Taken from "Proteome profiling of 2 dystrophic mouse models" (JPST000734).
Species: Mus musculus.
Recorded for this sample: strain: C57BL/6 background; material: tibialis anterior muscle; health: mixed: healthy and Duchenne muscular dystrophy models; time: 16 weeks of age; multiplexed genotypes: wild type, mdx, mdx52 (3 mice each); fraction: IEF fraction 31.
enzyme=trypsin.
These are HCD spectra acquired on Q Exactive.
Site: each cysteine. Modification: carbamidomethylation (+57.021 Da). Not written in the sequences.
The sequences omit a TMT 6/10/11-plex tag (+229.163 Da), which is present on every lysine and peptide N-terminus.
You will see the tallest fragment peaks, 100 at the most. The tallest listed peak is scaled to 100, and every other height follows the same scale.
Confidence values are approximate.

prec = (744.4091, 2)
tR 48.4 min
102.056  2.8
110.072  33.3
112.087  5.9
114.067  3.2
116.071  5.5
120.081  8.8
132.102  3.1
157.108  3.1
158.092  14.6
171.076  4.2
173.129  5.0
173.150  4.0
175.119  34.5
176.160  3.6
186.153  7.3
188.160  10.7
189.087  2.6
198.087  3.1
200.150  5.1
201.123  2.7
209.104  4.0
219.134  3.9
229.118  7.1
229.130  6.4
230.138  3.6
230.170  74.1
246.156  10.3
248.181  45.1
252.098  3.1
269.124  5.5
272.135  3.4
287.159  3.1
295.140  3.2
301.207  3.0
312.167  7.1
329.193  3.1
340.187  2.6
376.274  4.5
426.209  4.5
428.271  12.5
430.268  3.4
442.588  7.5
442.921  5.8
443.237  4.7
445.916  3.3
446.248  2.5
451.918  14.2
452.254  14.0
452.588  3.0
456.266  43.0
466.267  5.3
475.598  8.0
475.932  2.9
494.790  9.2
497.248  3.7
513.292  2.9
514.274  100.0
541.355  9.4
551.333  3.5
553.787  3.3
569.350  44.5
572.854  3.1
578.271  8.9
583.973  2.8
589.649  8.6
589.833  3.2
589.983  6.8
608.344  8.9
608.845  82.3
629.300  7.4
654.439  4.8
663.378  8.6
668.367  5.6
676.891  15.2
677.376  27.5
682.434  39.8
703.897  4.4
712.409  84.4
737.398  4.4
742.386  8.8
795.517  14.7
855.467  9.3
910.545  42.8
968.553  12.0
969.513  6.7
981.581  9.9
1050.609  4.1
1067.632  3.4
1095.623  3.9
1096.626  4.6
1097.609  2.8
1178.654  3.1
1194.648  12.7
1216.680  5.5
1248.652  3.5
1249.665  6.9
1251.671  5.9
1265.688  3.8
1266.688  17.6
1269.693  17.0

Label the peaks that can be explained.
514.274 is y5-CH4SO, 712.409 is parent-CH4SO²⁺, 230.170 is cleaved tag, 569.350 is b3, 456.266 is b2, 910.545 is b6, 682.434 is b4, 175.119 is y1, 795.517 is b5, 158.092 is y1-NH3, 428.271 is a2, 968.553 is y9-CH4SO, 246.156 is y2, 981.581 is b7, 541.355 is a3, 855.467 is y8-CH4SO, 578.271 is y5, 742.386 is y7-CH4SO, 629.300 is y6-CH4SO, 229.130 is y2-NH3, 112.087 is imm R-NH3, 654.439 is a4, 443.237 is y4-CH4SO, 1096.626 is b8 13C, 1095.623 is b8, 551.333 is b3-H2O, 1067.632 is a8, 329.193 is y3-CH4SO, 157.108 is y1-H2O, 102.056 is imm E

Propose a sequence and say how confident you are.
1. PELILDANM[+15.9949]AR, probability 99%

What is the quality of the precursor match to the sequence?
Error +1.3 ppm vs. calculated m/z 744.4081.